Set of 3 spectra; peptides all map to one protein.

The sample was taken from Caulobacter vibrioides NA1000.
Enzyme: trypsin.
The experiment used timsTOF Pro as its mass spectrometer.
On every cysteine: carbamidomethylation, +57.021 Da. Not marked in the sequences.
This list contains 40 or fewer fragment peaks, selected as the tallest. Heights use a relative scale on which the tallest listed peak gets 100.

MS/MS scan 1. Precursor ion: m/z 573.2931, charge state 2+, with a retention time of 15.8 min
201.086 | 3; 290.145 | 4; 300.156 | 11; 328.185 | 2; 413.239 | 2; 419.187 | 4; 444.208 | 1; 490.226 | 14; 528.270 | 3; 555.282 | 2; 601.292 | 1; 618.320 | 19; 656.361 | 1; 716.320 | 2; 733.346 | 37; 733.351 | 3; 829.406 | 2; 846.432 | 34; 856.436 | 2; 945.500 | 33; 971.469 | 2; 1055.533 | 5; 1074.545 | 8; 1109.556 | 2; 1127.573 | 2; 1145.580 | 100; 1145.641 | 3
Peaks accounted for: b(2) 201.086, y(2) 290.145, b(3) 300.156, int. VID 328.185, b(4) 413.239, y(3) 419.187, int. DKAE 444.208, y(4) 490.226, b(5) 528.270, y(5)-NH3 601.292, y(5) 618.320, b(6) 656.361, y(6)-NH3 716.320, y(6) 733.346, y(7)-NH3 829.406, y(7) 846.432, b(8) 856.436, y(8) 945.500, b(9) 971.469, y(9) 1074.545, precursor 1145.580
Leading candidate: AEVIDKAEDR
Confidence: 0.99
Could also be: none found

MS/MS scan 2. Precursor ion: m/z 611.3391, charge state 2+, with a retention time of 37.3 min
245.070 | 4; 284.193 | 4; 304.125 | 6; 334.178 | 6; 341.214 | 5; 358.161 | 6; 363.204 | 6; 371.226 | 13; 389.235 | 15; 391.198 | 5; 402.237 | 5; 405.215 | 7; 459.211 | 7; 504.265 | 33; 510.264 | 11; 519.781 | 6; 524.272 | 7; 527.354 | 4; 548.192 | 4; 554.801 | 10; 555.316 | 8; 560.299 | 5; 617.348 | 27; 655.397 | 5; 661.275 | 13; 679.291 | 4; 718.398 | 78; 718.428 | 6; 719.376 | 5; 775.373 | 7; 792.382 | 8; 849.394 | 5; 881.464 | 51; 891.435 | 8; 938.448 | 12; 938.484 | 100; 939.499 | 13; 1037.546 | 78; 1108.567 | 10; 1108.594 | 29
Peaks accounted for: b(3) 284.193, b(4) 341.214, int. LDE 358.161, y(3)-H2O 371.226, y(3) 389.235, int. AVGY 391.198, int. TLDE 459.211, y(4) 504.265, y(9)-H2O^2 510.264, y(10)^2 554.801, y(5) 617.348, y(6) 718.398, y(7) 881.464, y(8) 938.484, y(9) 1037.546, y(10) 1108.594
Leading candidate: LAVGYTLDELK
Confidence: 0.99
Could also be: none found

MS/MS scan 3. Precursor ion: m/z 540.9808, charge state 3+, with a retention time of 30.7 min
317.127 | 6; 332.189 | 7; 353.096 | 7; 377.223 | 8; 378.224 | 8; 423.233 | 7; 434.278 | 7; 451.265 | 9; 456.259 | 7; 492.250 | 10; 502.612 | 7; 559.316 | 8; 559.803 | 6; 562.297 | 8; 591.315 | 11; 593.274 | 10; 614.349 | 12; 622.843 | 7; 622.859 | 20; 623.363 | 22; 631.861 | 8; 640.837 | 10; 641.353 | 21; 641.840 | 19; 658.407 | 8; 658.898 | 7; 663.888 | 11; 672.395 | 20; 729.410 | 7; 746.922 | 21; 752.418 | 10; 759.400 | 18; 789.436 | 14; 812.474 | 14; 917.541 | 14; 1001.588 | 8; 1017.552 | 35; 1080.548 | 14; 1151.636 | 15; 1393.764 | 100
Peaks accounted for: y(3) 377.223, int. LEGR 456.259, y(4) 492.250, int. PHIVD 562.297, y(5) 591.315, b(11)-NH3^2 614.349, b(11)^2 622.859, b(11)^2 13C 623.363, y(11)^2 640.837, b(12)-NH3^2 663.888, b(12)^2 672.395, b(13)-NH3^2 729.410, y(13)^2 746.922, b(8) 917.541, y(10) 1151.636, y(12) 1393.764
Leading candidate: KVLEGRPHIVDVMK
Confidence: 0.99
Could also be: none found

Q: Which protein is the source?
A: Carbamoyl phosphate synthase large chain (carB, Q9A4D6).

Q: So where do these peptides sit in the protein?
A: AEVIDKAEDR (120-129), LAVGYTLDELK (326-336), KVLEGRPHIVDVMK (1019-1032).

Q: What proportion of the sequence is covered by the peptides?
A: The sequence coverage is 35 of 1099 residues, equal to 3%.